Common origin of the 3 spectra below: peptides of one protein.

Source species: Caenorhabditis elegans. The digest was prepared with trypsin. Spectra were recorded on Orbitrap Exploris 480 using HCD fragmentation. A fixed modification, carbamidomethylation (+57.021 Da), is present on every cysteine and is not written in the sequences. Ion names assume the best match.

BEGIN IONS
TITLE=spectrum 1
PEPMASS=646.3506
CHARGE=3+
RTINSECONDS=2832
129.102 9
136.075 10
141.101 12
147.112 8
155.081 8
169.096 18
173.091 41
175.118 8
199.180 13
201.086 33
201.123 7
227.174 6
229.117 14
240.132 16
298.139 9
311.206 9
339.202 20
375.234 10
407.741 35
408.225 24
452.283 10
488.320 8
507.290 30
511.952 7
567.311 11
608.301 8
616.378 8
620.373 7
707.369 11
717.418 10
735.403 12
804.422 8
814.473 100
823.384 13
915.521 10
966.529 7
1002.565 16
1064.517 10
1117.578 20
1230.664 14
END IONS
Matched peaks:
* 141.101 = int(PA-CO)
* 169.096 = int(PA)
* 173.091 = a2
* 175.118 = y1
* 201.086 = b2
* 201.123 = int(LS)
* 229.117 = int(ID)
* 240.132 = int(APA)
* 298.139 = b3
* 339.202 = int(PAAV)
* 375.234 = y3
* 407.741 = y7++
* 408.225 = int(PAPAA)
* 452.283 = int(PAAVI)
* 488.320 = y4
* 507.290 = int(PAPAAV)
* 567.311 = int(PAAVID)
* 608.301 = b7
* 616.378 = y5
* 707.369 = b8
* 717.418 = y6
* 814.473 = y7
* 915.521 = y8
* 1117.578 = y10
* 1230.664 = y11
Proposed peptide: AEPAPAAVIDSTPTQLSLR
Confidence: 99%
Lower-ranked matches: none

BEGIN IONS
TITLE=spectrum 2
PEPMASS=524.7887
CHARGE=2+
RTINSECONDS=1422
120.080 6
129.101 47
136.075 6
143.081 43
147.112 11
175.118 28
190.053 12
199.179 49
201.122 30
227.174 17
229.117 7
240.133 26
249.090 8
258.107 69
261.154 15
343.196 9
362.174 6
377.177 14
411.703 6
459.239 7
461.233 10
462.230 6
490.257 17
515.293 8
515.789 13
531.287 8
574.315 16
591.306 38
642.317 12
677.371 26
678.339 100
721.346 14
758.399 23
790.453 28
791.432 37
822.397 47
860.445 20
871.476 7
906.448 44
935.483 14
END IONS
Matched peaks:
* 129.101 = y1-H2O
* 147.112 = y1
* 199.179 = a2
* 227.174 = b2
* 261.154 = y2
* 362.174 = int(LTM[Oxidation])
* 411.703 = y7++
* 459.239 = y8-H2O++
* 461.233 = y4
* 574.315 = y5
* 721.346 = y6
* 758.399 = y7-CH4SO
* 822.397 = y7
* 935.483 = y8
Proposed peptide: ILTM[Oxidation]IAENK
Confidence: 99%
Lower-ranked matches: none

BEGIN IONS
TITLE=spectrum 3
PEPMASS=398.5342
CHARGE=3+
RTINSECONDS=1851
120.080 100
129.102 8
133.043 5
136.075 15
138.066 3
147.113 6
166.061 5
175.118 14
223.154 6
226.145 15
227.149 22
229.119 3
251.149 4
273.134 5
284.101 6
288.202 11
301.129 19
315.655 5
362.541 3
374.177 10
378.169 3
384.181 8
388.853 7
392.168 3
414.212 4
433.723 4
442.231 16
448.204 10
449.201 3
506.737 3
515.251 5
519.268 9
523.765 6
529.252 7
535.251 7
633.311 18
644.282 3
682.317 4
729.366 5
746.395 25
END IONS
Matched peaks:
* 120.080 = imm F
* 133.043 = imm C(cam)
* 136.075 = imm Y
* 175.118 = y1
* 223.154 = int(HI-CO)
* 251.149 = int(HI)
* 273.134 = int(YH-CO)
* 288.202 = y2
* 301.129 = int(YH)
* 414.212 = int(YHI)
* 442.231 = y7++
* 515.251 = y8-NH3++
* 519.268 = y4
* 523.765 = y8++
* 633.311 = y5
* 729.366 = y6-NH3
* 746.395 = y6
Proposed peptide: FYHINACIR
Confidence: 99%
Lower-ranked matches: none

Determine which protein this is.
PH domain-containing protein (pkhm-2, A0A8S4QCL7).

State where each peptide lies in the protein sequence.
FYHINACIR (131-139), AEPAPAAVIDSTPTQLSLR (169-187), ILTMIAENK (604-612).

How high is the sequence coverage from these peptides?
Coverage: 37 of 743 residues, 5%.